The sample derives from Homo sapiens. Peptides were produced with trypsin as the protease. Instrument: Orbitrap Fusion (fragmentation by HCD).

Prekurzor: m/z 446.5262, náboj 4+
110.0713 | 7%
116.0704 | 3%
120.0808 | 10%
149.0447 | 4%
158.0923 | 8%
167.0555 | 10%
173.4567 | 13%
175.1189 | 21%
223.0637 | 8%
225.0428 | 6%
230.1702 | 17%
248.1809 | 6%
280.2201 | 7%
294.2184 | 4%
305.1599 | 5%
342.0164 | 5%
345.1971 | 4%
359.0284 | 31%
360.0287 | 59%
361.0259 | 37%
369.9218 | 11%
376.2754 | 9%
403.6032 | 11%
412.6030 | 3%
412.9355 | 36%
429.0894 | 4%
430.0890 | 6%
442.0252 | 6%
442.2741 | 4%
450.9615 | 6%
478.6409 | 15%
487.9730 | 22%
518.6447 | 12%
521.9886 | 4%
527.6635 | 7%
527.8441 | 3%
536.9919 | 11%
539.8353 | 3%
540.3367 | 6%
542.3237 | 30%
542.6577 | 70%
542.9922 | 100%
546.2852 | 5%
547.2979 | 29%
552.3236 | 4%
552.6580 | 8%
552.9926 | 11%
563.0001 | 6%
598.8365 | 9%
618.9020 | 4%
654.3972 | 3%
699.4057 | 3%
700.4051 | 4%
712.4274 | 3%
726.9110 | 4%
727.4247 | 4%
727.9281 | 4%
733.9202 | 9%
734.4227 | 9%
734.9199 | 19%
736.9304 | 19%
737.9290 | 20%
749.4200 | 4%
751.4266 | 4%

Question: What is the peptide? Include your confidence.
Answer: [TMT6plex]-K[TMT6plex]YK[TMT6plex]EPQFR
Confidence: strong

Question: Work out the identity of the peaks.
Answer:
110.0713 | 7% n/a
116.0704 | 3% n/a
120.0808 | 10% imm F
149.0447 | 4% n/a
158.0923 | 8% y1-NH3+
167.0555 | 10% n/a
173.4567 | 13% n/a
175.1189 | 21% y1+
223.0637 | 8% n/a
225.0428 | 6% n/a
230.1702 | 17% tag ion
248.1809 | 6% n/a
280.2201 | 7% n/a
294.2184 | 4% b1++
305.1599 | 5% y2-NH3+
342.0164 | 5% n/a
345.1971 | 4% n/a
359.0284 | 31% n/a
360.0287 | 59% n/a
361.0259 | 37% n/a
369.9218 | 11% b3+++
376.2754 | 9% n/a
403.6032 | 11% n/a
412.6030 | 3% n/a
412.9355 | 36% b4+++
429.0894 | 4% n/a
430.0890 | 6% n/a
442.0252 | 6% precursor-H2O++++
442.2741 | 4% precursor-NH3++++
450.9615 | 6% n/a
478.6409 | 15% n/a
487.9730 | 22% b6+++
518.6447 | 12% n/a
521.9886 | 4% n/a
527.6635 | 7% n/a
527.8441 | 3% n/a
536.9919 | 11% b7+++
539.8353 | 3% n/a
540.3367 | 6% n/a
542.3237 | 30% n/a
542.6577 | 70% n/a
542.9922 | 100% n/a
546.2852 | 5% n/a
547.2979 | 29% y4+
552.3236 | 4% n/a
552.6580 | 8% n/a
552.9926 | 11% n/a
563.0001 | 6% n/a
598.8365 | 9% y7++
618.9020 | 4% b4++
654.3972 | 3% n/a
699.4057 | 3% n/a
700.4051 | 4% n/a
712.4274 | 3% n/a
726.9110 | 4% n/a
727.4247 | 4% n/a
727.9281 | 4% n/a
733.9202 | 9% n/a
734.4227 | 9% n/a
734.9199 | 19% n/a
736.9304 | 19% n/a
737.9290 | 20% n/a
749.4200 | 4% n/a
751.4266 | 4% n/a

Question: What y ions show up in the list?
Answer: y1, y4 and y7.

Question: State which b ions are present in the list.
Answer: b1, b3, b4, b6 and b7.

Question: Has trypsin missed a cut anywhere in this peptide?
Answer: Uncut after K1 and K3; total 2.

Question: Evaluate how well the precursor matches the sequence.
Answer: The error is -0.2 ppm relative to the theoretical m/z of 446.5263.